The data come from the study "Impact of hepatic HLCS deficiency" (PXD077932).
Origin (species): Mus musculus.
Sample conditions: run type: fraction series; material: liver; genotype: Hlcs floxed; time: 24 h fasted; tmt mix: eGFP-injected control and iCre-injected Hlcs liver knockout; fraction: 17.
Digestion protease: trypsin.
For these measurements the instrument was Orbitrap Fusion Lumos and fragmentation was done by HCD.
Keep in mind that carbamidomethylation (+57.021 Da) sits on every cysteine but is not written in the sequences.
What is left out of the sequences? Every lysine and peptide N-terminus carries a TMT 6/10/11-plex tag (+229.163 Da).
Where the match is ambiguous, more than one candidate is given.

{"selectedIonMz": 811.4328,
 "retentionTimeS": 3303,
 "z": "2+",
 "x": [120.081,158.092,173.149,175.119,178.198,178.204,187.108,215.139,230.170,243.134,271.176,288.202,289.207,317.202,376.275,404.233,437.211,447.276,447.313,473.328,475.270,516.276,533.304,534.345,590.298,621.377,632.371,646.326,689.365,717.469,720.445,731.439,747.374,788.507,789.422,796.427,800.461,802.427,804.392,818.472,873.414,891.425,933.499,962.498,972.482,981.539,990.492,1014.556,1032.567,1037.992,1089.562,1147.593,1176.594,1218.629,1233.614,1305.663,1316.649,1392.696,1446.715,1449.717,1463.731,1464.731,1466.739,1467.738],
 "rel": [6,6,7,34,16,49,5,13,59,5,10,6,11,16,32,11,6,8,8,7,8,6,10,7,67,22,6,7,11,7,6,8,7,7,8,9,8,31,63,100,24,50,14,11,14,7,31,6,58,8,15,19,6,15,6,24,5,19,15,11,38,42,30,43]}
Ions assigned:
175.12: y1 +R
288.20: y2 +L
533.30: y5 +SGT
632.37: y6 +V
731.44: y7 +V
818.47: y8 +S
933.50: y9 +D
1032.57: y10 +V
1147.59: y11 +D
1218.63: y12 +A
1305.66: y13 +S
317.20: b1 +S
404.23: b2 +S
475.27: b3 +A
590.30: b4 +D
689.37: b5 +V
804.39: b6 +D
891.43: b7 +S
990.49: b8 +V
1089.56: b9 +V
1176.59: b10 +S
1233.61: b11 +G
158.09: y1-NH3
271.18: y2-NH3
516.28: y5-NH3
800.46: y8-H2O
1014.56: y10-H2O
873.41: b7-H2O
972.48: b8-H2O
1316.65: b12-H2O
289.21: a1
447.28: a3
962.50: a8
802.43: precursor-H2O++
187.11: SV internal
215.14: TL internal
230.17: whole tag
Likeliest peptide: SSADVDSVVSGTLR, very strong
Modified residues: only the fixed ones; Explained intensity: 65%; Bonds covered: 13 of 13; Termini: one end was not made by the enzyme